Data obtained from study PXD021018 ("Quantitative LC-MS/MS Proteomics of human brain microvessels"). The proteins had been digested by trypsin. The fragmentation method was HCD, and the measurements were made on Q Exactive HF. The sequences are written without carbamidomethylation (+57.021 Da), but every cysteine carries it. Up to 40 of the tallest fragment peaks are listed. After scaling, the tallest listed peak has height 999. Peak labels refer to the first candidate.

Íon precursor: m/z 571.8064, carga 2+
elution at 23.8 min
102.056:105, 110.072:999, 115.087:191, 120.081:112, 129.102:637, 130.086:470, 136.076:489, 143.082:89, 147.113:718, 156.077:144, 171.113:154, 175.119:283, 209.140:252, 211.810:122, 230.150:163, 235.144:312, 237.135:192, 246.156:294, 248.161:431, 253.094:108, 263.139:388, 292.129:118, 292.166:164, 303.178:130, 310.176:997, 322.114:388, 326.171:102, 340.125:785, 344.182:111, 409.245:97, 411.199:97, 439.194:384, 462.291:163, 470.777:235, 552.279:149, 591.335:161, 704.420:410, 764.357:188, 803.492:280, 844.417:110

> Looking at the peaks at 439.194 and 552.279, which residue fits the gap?
The residue matching the gap of 113.085 is leucine or isoleucine (L/I), residue mass 113.084.

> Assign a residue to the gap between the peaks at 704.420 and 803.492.
They sit 99.072 apart, and that matches valine (V) (residue mass 99.068).

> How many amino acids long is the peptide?
Length: 10 residues.

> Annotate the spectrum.
- 147.113: y1
- 248.161: y2
- 462.291: y4
- 591.335: y5
- 704.420: y6
- 803.492: y7
- 470.777: y8^2
- 340.125: b3
- 439.194: b4
- 552.279: b5
- 129.102: y1-H2O
- 130.086: y1-NH3
- 230.150: y2-H2O
- 322.114: b3-H2O
- 764.357: b7-H2O
- 411.199: a4
- 209.140: internal HV-CO
- 237.135: internal HV
- 253.094: internal DH
- 326.171: internal IET-H2O
- 344.182: internal IET
- 102.056: Imm-E
- 110.072: Imm-H

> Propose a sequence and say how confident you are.
SDHVIETLTK [confident, 99%]

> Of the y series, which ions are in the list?
y1, y2, y4, y5, y6, y7 and y8.

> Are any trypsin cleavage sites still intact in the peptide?
No, none.